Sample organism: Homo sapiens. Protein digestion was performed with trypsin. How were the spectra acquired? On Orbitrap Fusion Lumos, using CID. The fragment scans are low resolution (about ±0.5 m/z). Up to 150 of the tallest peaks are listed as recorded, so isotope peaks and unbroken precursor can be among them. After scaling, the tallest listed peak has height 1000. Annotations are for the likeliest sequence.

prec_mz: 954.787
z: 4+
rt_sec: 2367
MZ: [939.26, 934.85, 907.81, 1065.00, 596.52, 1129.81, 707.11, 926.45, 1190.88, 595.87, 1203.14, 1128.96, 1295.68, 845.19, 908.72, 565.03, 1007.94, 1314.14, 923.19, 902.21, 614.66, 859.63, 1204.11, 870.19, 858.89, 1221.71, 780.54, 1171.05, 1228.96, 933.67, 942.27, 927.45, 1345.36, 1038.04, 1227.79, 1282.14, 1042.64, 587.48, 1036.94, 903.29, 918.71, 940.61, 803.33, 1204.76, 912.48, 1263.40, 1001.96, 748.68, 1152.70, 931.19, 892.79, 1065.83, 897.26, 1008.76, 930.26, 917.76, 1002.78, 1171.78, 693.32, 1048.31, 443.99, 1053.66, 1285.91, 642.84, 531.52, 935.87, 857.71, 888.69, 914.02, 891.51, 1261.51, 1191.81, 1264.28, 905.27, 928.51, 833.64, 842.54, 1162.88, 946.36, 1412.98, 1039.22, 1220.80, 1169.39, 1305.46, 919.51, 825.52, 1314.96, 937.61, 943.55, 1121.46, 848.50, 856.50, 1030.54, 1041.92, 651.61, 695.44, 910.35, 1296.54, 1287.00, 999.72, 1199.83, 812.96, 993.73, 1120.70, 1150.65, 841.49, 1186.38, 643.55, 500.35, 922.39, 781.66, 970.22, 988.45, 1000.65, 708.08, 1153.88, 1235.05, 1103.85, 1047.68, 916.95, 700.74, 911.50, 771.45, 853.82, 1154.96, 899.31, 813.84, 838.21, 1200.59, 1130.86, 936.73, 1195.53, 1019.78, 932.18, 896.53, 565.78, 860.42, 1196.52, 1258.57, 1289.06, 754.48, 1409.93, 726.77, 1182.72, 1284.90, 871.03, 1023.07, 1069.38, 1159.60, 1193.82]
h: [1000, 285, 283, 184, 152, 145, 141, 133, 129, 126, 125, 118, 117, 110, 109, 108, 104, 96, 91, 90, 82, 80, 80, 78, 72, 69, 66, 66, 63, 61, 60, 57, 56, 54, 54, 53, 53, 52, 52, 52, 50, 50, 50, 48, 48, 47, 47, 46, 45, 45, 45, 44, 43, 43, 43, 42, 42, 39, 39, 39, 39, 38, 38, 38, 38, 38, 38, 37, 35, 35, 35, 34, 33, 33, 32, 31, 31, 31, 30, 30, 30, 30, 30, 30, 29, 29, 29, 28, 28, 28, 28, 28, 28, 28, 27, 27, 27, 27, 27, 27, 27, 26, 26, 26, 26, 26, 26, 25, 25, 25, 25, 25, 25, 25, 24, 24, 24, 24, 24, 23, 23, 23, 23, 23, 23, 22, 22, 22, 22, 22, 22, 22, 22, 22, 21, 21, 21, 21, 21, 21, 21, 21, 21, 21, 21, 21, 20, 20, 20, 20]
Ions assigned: 695.44 = y6 | 595.87 = y10²⁺ | 907.81 = y16²⁺ | 1007.94 = y18²⁺ +IS | 1065.00 = y19²⁺ +N | 587.48 = b1 +[TMT6plex]-K[TMT6plex] | 999.72 = b5 | 565.03 = b6²⁺ +E | 1227.79 = b7 +V | 614.66 = b7²⁺ | 707.11 = b9²⁺ +GQ | 902.21 = b12²⁺ +M[Oxidation]EN | 1314.14 = b20²⁺ | 845.19 = b11²⁺ or y22³⁺ | 1128.96 = y20²⁺ or b6 | 1190.88 = y10 or b18-H2O²⁺
Assignment: [TMT6plex]-K[TMT6plex]IGELEVGQM[Oxidation]ENISPGQIIDEPIRPVNIPR
How sure: 99%
Molecular formula: C162[13C]8H285N43[15N]2O51S | Bonds covered: 10 of 29 | Protein: Unconventional myosin-Va (MYO5A, Q9Y4I1) | Location: 1439-1468 | Order not shown by the fragments: I2-L5, G8-Q9, M10-E11, I13-S14, P15-D20, E21-R24, P25-R30